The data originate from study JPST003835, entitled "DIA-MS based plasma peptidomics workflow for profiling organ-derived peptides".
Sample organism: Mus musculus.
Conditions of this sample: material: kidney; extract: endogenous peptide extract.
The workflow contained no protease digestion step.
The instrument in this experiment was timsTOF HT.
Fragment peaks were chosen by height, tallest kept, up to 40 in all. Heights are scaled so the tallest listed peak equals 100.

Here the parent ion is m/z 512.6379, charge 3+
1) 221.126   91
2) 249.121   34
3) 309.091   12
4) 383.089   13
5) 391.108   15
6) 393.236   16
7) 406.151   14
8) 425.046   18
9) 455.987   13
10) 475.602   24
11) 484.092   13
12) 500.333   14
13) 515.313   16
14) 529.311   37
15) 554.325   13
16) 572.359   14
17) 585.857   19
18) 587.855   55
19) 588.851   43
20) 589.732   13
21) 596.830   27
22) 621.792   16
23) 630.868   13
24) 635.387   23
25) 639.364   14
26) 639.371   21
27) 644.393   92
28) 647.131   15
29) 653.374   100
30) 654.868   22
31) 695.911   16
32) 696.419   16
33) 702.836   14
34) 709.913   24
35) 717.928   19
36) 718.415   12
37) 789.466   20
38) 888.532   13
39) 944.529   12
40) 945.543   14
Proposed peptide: TFLSAKVTRMGLLV
Assignment confidence: 0.99
Other candidates: -
Modifications: none | Monoisotopic mass: 1534.8905 Da | Matched intensity: 50% | Bond coverage: 8 of 13 | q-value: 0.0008 | Protein match: Beta-2-syntrophin (Sntb2, Q61235) | Taxon: Mus musculus | Order not shown by the fragments: S4-K6, T8-G11
Identified fragments:
1) 221.126   91 = a2
2) 249.121   34 = b2
3) 309.091   12 = ?
4) 383.089   13 = ?
5) 391.108   15 = ?
6) 393.236   16 = ?
7) 406.151   14 = ?
8) 425.046   18 = ?
9) 455.987   13 = ?
10) 475.602   24 = ?
11) 484.092   13 = ?
12) 500.333   14 = ?
13) 515.313   16 = ?
14) 529.311   37 = ?
15) 554.325   13 = ?
16) 572.359   14 = ?
17) 585.857   19 = ?
18) 587.855   55 = y11++
19) 588.851   43 = ?
20) 589.732   13 = ?
21) 596.830   27 = b11++
22) 621.792   16 = ?
23) 630.868   13 = ?
24) 635.387   23 = y12-H2O++
25) 639.364   14 = ?
26) 639.371   21 = ?
27) 644.393   92 = y12++
28) 647.131   15 = ?
29) 653.374   100 = b12++
30) 654.868   22 = ?
31) 695.911   16 = ?
32) 696.419   16 = ?
33) 702.836   14 = ?
34) 709.913   24 = b13++
35) 717.928   19 = y13++
36) 718.415   12 = ?
37) 789.466   20 = y7
38) 888.532   13 = y8
39) 944.529   12 = ?
40) 945.543   14 = ?